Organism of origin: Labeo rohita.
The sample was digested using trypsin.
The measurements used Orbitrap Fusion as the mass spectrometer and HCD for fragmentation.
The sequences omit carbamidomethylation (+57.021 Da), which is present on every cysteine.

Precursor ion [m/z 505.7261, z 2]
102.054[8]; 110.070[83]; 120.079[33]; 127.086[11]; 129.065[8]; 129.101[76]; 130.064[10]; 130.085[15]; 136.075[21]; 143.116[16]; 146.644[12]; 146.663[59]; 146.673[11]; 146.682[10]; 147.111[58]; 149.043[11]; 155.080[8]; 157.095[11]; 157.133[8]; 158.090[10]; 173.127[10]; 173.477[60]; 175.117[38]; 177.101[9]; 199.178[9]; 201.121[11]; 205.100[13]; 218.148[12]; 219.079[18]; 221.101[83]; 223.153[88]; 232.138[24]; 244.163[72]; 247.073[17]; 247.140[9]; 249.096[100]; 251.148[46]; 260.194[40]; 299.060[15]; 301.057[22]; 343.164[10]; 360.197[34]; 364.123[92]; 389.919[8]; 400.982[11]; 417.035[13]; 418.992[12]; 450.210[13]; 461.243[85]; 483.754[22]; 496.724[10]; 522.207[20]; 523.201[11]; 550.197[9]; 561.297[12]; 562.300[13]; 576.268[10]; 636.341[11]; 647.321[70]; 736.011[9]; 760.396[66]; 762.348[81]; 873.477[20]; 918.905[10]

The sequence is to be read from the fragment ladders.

Charge 2+ and m/z 505.7261 put the neutral mass of the precursor at 1009.438 Da.

Here is the y series, read from the C-terminus and starting from water plus a proton (19.018):
y1 175.117: +156.099 = R
y2 232.138: +57.021 = G
y3 360.197: +128.059 = Q
y4 461.243: +101.046 = T
y5 647.321: +186.078 = W
y6 762.348: +115.027 = D
Remainder from the last y ion to MH+: 248.10 = perhaps F + T, or M(+15.99) + T (order unknown)

b series from the N-terminal end, starting value H+ (1.007):
b2 249.096: +248.089 = perhaps M(+15.99) + T (order unknown)
b3 364.123: +115.027 = D
b4 550.197: +186.074 = W

So far the sequence reads {248.089}DWTQGR, with masses in place of the unread parts.

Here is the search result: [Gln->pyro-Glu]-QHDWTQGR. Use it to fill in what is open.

- [Gln->pyro-Glu]-QH: calculated 248.091, observed 248.089
Total: 1009.437 Da calculated, 1009.438 Da from the precursor.

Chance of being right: 0.99
Peak labels: 249.10 b2 | 364.12 b3 | 461.24 y4 | 110.07 immonium H | 221.10 a2 | 762.35 y6 | 647.32 y5 | 175.12 y1 | 360.20 y3 | 232.14 y2 | 522.21 a4 | 450.21 y7(2+) | 158.09 y1-NH3 | 550.20 b4